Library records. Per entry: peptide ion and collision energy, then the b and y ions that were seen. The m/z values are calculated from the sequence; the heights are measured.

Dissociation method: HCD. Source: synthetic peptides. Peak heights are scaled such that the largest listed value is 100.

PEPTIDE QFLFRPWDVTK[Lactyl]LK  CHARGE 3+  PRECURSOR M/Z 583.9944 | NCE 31
147.113 / 39.6 y1;
260.197 / 29.5 y2;
276.134 / 10.1 b2;
281.184 / 2.5 y4^2;
330.718 / 1.3 y5^2;
346.698 / 0.1 b5^2;
389.218 / 4.0 b3;
395.224 / 0.7 b6^2;
460.313 / 11.9 y3;
481.271 / 0.5 y7^2;
529.798 / 5.4 y8^2;
536.287 / 0.4 b4;
561.361 / 35.4 y4;
595.311 / 0.7 b9^2;
607.848 / 40.3 y9^2;
645.835 / 6.7 b10^2;
660.429 / 23.8 y5;
681.382 / 100.0 y10^2;
692.388 / 0.1 b5;
737.924 / 86.5 y11^2;
745.893 / 1.1 b11^2;
775.456 / 19.3 y6;
789.441 / 0.2 b6;
802.435 / 1.9 b12^2;
811.459 / 15.6 y12^2;
961.535 / 3.3 y7;
1058.588 / 10.6 y8;
1090.547 / 0.7 b8;
1290.663 / 4.5 b10;
1490.779 / 0.3 b11

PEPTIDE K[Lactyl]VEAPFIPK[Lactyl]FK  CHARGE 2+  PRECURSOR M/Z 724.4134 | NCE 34
147.113 / 7.0 y1;
294.181 / 5.1 y2;
300.192 / 26.1 b2;
429.234 / 25.9 b3;
429.242 / 25.9 b7^2;
474.781 / 2.6 y7^2;
494.297 / 4.3 y3;
500.271 / 3.5 b4;
591.350 / 100.0 y4;
851.503 / 2.0 y6;
948.555 / 33.5 y7;
1019.592 / 8.6 y8;
1148.635 / 17.0 y9;
1247.703 / 4.0 y10

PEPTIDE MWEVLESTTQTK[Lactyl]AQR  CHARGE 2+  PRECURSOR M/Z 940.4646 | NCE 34
175.119 / 48.0 y1;
303.178 / 10.4 y2;
318.127 / 75.8 b2;
374.215 / 16.1 y3;
447.170 / 84.4 b3;
546.238 / 22.0 b4;
574.331 / 11.9 y4;
659.322 / 4.2 b5;
675.378 / 23.4 y5;
788.365 / 5.7 b6;
803.437 / 16.1 y6;
904.485 / 32.2 y7;
1005.532 / 39.6 y8;
1077.492 / 52.9 b9;
1092.564 / 88.4 y9;
1205.551 / 12.2 b10;
1221.607 / 100.0 y10;
1334.691 / 80.6 y11;
1433.759 / 37.5 y12;
1562.802 / 22.1 y13

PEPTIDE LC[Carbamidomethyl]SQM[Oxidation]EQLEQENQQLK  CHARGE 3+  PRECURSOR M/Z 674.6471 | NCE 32
147.113 / 100.0 y1;
260.197 / 29.7 y2;
274.122 / 3.6 b2;
361.154 / 5.4 b3;
388.255 / 21.9 y3;
516.314 / 29.6 y4;
565.296 / 4.2 y9^2;
630.357 / 50.9 y5;
636.248 / 2.8 b5;
759.400 / 61.1 y6;
887.458 / 61.3 y7;
1016.501 / 86.1 y8;
1129.585 / 32.3 y9;
1386.686 / 3.1 y11